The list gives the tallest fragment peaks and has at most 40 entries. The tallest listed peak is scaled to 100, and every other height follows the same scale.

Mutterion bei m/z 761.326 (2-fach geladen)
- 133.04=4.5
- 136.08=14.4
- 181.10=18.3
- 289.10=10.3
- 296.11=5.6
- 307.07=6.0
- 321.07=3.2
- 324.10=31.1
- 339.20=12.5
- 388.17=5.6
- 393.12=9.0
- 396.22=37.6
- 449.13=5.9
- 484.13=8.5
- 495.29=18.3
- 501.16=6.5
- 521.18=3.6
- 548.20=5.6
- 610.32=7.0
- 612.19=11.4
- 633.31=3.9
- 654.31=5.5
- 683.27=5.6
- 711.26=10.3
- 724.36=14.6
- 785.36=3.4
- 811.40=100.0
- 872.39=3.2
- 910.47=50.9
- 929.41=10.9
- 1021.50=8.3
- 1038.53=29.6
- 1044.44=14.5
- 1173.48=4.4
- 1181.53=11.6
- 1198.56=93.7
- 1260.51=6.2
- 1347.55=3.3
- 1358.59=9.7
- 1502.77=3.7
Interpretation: YC[Carbamidomethyl]C[Carbamidomethyl]QVSNDVGPGR[Label:13C(6)15N(4)]
ID confidence: high
Elemental formula: C54[13C]6H94N16[15N]4O22S2
Monoisotopic mass: 1520.6376 Da
Cleavages seen: 10 of 12
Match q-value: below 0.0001
Taxon: Homo sapiens
Measured neutral mass: 1520.637 Da
Residues the ladder does not order: P11-R13
Fragment ions: imm. C(cam) 133.04, imm. Y 136.08, internal-C[Carbamidomethyl]Q 289.10, a2 296.11, internal-C[Carbamidomethyl]C[Carbamidomethyl] 321.07, b2 324.10, y3 339.20, internal-C[Carbamidomethyl]QV 388.17, y4 396.22, internal-C[Carbamidomethyl]C[Carbamidomethyl]Q 449.13, b3 484.13, y5 495.29, internal-C[Carbamidomethyl]C[Carbamidomethyl]QV 548.20, y6 610.32, b4 612.19, a5 683.27, b5 711.26, y7 724.36, y8 811.40, y9 910.47, y10-NH3 1021.50, y10 1038.53, y11-NH3 1181.53, y11 1198.56, y12 1358.59

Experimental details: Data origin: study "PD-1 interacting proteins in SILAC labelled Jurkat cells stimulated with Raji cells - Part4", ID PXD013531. Organism(s): Homo sapiens. Experimental condition: strain: Jurkat T cells with heavy-labelled Raji B cells; material: PD-1-OST affinity-purified complexes from cell lysate; extract: Strep-Tactin affinity purification. For digestion, trypsin was used. Run on Orbitrap Fusion Lumos. Fragments with a clear isotope pattern were recalculated as singly charged ions.